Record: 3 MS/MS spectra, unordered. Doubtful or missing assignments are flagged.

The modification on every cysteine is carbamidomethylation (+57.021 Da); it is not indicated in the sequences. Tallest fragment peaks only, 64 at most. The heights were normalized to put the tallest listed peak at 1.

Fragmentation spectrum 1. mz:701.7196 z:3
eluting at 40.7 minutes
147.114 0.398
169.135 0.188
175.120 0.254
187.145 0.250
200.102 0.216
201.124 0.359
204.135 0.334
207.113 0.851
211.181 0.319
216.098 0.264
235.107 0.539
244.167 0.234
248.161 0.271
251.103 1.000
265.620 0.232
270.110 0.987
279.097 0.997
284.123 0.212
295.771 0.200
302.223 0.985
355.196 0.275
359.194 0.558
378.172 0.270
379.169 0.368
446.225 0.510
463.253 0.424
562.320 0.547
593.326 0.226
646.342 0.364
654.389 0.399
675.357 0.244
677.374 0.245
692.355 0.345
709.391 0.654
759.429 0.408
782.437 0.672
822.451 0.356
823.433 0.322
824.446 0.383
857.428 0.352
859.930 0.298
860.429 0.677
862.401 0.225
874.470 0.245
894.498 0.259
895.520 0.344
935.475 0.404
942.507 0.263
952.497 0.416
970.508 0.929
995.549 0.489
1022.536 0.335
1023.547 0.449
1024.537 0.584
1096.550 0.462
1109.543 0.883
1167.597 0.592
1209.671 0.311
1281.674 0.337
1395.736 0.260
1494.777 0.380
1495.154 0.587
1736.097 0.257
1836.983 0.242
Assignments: 147.11 is y1 | 248.16 is y2 | 355.20 is y6++ | 446.23 is y4-NH3 | 463.25 is y4 | 562.32 is y5 | 654.39 is b6 | 692.36 is y6-NH3 | 709.39 is y6 | 782.44 is b7 | 894.50 is y16-H2O++ | 895.52 is b8 | 970.51 is b18-NH3++ | 1109.54 is y10 | 1281.67 is b12
What it could be: {"(+27.99)-VLGDKIQLVGDDLFVTNTK": 0.85, "another sequence or form": 0.15}
Explained intensity: 27%

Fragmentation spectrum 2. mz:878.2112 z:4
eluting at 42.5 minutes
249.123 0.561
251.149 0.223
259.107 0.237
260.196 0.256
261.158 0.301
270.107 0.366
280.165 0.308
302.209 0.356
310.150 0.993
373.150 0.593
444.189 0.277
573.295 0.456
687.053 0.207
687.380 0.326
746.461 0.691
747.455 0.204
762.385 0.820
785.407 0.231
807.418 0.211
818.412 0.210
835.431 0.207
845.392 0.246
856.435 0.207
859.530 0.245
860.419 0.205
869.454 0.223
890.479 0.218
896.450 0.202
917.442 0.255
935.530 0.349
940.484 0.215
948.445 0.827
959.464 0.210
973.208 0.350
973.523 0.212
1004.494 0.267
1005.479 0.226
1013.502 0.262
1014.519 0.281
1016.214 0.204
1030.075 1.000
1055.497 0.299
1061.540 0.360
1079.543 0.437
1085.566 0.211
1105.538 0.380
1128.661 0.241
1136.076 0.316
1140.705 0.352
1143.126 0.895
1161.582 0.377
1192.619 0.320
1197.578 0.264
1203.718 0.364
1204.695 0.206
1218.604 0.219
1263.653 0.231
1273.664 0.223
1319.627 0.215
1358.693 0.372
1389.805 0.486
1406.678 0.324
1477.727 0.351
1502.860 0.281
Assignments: nothing assigned
What it could be: unidentified

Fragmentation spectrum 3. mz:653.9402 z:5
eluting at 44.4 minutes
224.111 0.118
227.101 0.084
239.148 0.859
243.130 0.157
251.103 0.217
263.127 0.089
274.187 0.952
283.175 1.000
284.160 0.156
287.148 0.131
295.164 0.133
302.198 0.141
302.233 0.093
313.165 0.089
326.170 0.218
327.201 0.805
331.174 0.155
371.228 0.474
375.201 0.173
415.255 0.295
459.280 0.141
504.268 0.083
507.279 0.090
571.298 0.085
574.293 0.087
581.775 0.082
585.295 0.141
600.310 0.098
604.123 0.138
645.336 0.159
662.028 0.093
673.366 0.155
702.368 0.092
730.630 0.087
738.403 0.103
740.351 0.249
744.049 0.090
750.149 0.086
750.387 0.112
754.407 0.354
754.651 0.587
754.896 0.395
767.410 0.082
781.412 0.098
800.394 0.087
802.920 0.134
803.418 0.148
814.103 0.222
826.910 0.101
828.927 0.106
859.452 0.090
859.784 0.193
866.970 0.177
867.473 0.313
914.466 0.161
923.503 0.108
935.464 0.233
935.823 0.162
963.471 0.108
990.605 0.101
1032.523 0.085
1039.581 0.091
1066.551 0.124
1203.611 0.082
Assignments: 243.13 is y4-H2O++ | 251.10 is b2 | 274.19 is y2 | 326.17 is int. PLD | 371.23 is int. LKE | 574.29 is y5 | 673.37 is y6 | 738.40 is y13++ | 802.92 is y14++ | 803.42 is y14++ 13C | 814.10 is y21+++ | 859.78 is y22+++ | 866.97 is y15++ | 867.47 is y15++ 13C | 923.50 is y16++ | 935.82 is y24+++
What it could be: {"SYPLDIHS(+27.99)VQDHLKELADRYAIVANDVR": 0.30, "another sequence or form": 0.70}

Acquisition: Digestion enzyme: trypsin. Spectra from Q Exactive HF, fragmentation method HCD.